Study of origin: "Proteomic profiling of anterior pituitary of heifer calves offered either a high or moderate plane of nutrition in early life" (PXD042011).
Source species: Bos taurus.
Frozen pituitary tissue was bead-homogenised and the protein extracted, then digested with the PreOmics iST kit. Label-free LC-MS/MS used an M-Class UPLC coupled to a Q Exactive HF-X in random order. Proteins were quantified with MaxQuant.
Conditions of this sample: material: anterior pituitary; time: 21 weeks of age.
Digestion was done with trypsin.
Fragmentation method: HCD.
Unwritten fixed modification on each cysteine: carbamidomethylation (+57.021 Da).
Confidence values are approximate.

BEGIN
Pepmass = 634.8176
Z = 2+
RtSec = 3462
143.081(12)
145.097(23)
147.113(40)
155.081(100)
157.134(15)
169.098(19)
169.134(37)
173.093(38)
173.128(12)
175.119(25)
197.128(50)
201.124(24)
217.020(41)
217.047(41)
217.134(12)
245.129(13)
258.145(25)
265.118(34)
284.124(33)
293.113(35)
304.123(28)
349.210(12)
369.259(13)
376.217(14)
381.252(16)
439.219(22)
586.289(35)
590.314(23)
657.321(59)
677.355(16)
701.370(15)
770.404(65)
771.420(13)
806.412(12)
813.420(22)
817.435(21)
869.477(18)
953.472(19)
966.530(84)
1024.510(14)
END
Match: FPAFELSSSQR, 0.90
Elemental formula: C57H85N15O18
Share of listed intensity explained: 10%
Cleavages seen: 5 of 10
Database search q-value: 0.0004
Source protein: LanC-like protein 2 (LANCL2, A0AAF6DMH4)
Protein positions: 434-444
Protein's organism: Bos taurus
Neutral mass: 1267.621 Da
Order taken from the database: F1-P2, L6-Q10
Ion assignments: y1 = 175.12 | y8 = 953.47 | y6 = 677.36 | y9 = 1024.51 | b2 = 245.13 | y7 = 806.41 | a2 = 217.13
Likely interfering peptide: ATEPVIAFYEK/2 at m/z 634.33, with y1 = 147.11 | b2 = 173.09 | y3 = 439.22 | y4 = 586.29 | y7 = 869.48 | y8 = 966.53